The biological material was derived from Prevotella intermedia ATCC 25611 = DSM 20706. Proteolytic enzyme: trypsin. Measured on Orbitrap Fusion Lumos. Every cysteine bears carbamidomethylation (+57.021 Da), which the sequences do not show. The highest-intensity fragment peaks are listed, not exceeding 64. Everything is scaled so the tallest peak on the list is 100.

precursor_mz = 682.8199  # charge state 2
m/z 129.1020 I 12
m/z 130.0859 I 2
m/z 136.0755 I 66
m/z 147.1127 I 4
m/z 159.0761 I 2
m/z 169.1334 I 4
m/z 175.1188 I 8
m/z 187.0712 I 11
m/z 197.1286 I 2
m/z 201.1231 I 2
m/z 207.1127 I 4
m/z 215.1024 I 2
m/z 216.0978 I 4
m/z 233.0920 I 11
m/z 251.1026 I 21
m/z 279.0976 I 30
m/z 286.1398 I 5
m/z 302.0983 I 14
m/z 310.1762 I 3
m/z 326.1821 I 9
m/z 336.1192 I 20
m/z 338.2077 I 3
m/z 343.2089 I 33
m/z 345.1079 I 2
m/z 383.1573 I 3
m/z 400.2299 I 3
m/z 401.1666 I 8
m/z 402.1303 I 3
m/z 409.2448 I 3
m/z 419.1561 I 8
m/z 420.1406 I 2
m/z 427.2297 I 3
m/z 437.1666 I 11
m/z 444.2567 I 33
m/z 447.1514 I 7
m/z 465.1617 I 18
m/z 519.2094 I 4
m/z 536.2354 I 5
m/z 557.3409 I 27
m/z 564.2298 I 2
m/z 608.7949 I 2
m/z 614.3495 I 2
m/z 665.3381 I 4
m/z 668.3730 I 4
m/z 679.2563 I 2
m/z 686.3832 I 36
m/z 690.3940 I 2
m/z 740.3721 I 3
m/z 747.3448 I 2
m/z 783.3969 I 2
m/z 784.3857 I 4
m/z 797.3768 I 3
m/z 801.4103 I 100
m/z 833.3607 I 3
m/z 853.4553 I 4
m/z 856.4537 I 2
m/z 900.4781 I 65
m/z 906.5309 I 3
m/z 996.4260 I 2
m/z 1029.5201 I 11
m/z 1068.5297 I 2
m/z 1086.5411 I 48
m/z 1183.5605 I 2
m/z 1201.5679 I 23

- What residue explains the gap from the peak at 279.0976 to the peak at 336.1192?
  Observed 57.0216, residue mass 57.0215, matched to glycine (G).

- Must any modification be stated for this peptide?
  Yes. The peptide carries the following: deamidation on N2.

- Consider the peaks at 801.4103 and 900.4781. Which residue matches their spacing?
  It works out to 99.0678, which fits valine (V) (residue mass 99.0684).

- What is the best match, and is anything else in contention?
  YN(deam)GEVDEITPAR [confident, 99%]

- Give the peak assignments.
    801.4103 y7
  136.0755 Y immonium
  900.4781 y8
  1086.5411 y10
  686.3832 y6
  444.2567 y4
  343.2089 y3
  279.0976 b2
  557.3409 y5
  1201.5679 y11
  251.1026 a2
  336.1192 b3
  465.1617 b4
  302.0983 internal-N(deam)GE
  437.1666 a4
  187.0712 internal-GE
  1029.5201 y9
  326.1821 y3-NH3
  175.1188 y1
  401.1666 internal-N(deam)GEV
  447.1514 b4-H2O
  286.1398 internal-GEV
  536.2354 a5
  668.3730 y6-H2O
  784.3857 y7-NH3
  427.2297 y4-NH3
  783.3969 y7-H2O
  564.2298 b5
  215.1024 internal-VD
  1068.5297 y10-H2O
  159.0761 internal-GE-CO
  679.2563 b6
  1183.5605 y11-H2O

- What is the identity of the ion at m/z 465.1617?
  The ion at m/z 465.1617 is b4, corresponding to the first 4 residues (YNGE), charge 1+.